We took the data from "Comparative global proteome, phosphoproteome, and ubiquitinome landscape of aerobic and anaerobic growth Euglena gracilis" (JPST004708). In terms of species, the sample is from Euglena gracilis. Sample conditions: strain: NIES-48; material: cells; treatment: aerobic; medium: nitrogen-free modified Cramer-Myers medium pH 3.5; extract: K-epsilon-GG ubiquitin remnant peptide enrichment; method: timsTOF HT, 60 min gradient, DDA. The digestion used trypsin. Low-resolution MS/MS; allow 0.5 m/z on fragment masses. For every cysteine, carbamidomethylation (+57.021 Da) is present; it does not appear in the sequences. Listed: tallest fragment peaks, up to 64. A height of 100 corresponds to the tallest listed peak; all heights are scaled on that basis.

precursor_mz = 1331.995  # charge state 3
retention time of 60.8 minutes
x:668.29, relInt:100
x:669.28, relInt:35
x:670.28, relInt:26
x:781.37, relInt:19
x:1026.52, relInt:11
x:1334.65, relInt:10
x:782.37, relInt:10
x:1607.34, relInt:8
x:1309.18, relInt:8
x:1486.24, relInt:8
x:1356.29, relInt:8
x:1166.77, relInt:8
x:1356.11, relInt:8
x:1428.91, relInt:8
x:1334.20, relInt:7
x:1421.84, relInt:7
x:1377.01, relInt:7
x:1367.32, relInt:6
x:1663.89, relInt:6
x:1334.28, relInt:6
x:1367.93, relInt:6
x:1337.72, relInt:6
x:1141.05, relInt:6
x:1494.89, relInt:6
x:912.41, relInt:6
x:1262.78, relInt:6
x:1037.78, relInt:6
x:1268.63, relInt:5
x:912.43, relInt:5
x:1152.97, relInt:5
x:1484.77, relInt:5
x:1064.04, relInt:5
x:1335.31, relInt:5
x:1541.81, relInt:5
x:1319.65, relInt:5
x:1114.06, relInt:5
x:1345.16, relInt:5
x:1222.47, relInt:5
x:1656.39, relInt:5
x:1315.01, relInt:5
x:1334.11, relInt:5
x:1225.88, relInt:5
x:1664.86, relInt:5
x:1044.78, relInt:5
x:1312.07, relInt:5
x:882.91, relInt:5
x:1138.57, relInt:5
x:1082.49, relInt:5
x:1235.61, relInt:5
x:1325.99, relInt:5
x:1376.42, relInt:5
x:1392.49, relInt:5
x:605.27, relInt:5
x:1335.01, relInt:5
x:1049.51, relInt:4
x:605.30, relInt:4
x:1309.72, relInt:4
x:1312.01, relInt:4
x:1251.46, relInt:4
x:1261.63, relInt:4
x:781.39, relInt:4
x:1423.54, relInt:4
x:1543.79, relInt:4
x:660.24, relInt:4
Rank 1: EMQSEAGAAGALHGALAAGAIATTFTASQ(deam)GLLLMIPNM(ox)YK
ID confidence: uncertain
Also possible: EMQSEAGAAGALHGALAAGAIATTFTASQGLLLMIPNM(ox)YK via the M+1 peak, outside chance; EMQ(deam)SEAGAAGALHGALAAGAIATTFTASQGLLLMIPNM(ox)YK, outside chance
Observed mass: 3992.963 Da
Peak annotations, assuming the first: b5 605.27; y5 668.29; y5 M+1 669.28; y6 781.37; b20++ 882.91; y7 912.41; y9 1138.57; b29-H2O++ 1334.65; b33++ 1541.81; b34++ 1607.34; b35++ 1663.89